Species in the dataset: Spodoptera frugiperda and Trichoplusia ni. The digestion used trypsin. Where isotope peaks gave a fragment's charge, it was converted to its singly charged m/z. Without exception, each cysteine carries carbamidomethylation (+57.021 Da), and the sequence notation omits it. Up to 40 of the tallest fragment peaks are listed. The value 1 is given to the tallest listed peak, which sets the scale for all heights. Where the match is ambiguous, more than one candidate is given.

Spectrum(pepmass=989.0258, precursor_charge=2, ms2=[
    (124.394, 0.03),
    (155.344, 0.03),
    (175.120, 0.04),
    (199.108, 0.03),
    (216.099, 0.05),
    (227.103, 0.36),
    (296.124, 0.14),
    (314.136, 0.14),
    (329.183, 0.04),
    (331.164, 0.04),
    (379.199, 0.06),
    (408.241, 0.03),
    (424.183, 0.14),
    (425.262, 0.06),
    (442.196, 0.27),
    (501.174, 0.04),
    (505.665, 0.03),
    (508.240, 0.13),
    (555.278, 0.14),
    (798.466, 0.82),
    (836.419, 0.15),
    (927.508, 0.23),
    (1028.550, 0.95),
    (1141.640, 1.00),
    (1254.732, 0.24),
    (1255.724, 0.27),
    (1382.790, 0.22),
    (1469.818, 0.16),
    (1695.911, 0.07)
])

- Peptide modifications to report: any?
  Yes, it carries cyclisation to pyroglutamate on the N-terminus.

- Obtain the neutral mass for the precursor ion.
  Evaluating 2 × (m/z − 1.00728) gives 1976.037 Da.

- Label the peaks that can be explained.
  175.120 = y1 +R, 425.262 = y3 +HL, 798.466 = y6 +PYL, 927.508 = y7 +E, 1028.550 = y8 +T, 1141.640 = y9 +I, 1254.732 = y10 +I, 1382.790 = y11 +Q, 1469.818 = y12 +S, 1695.911 = y14 +PE, 379.199 = b4, 508.240 = b5 +E, 836.419 = b8 +SQI, 408.241 = y3-NH3, 199.108 = internal PE-CO, 216.099 = internal SQ, 227.103 = internal PE, 296.124 = internal PES-H2O, 314.136 = internal PES, 329.183 = internal SQI, 442.196 = internal PESQ, 555.278 = internal PESQI, 1255.724 = y10 isotope

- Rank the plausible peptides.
  #1 [Gln->pyro-Glu]-QGIPESQIITEPYLHLR: near certain